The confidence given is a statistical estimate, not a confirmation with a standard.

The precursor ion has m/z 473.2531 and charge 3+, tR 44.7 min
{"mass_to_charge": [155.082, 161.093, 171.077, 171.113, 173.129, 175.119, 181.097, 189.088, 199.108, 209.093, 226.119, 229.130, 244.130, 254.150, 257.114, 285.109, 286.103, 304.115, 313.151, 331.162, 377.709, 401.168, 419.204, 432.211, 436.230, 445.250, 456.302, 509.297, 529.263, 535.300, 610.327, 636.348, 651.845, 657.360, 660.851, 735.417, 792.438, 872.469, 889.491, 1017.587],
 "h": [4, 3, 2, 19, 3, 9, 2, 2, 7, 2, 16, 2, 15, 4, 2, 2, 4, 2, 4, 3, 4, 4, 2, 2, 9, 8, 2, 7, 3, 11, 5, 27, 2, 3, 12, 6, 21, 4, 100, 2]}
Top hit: PTSDKPGVTVNFR
Match confidence: 99%
Alternatives: none found
Modifications: none | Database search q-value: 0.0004 | From protein: Eukaryotic translation initiation factor 4 gamma 1a isoform X1 (eif4g1a, A0A8M3B020) | Residues: 851-863 | Measured neutral mass: 1416.737 Da | Specificity: one end was not made by the enzyme
Explained peaks: {"155.08": "PG internal", "161.09": "TS-CO internal", "171.08": "TS-H2O internal", "171.11": "a2", "175.12": "y1", "181.10": "b2-H2O", "189.09": "TS internal", "199.11": "b2", "244.13": "DK internal", "254.15": "PGV internal", "286.10": "TSD-H2O internal", "304.12": "TSD internal", "313.15": "SDK-H2O internal", "331.16": "SDK internal", "401.17": "b4", "419.20": "y3-NH3", "432.21": "TSDK internal", "436.23": "y3", "445.25": "y8^2", "509.30": "y9^2", "529.26": "b5", "535.30": "y4", "610.33": "y11^2", "636.35": "y5", "651.85": "y12-H2O^2", "660.85": "y12^2", "735.42": "y6", "792.44": "y7", "872.47": "y8-NH3", "889.49": "y8", "1017.59": "y9"}

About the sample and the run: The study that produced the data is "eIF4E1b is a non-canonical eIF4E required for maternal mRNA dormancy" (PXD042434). Organism: Danio rerio. Protease used: trypsin. Fragmentation was carried out by HCD.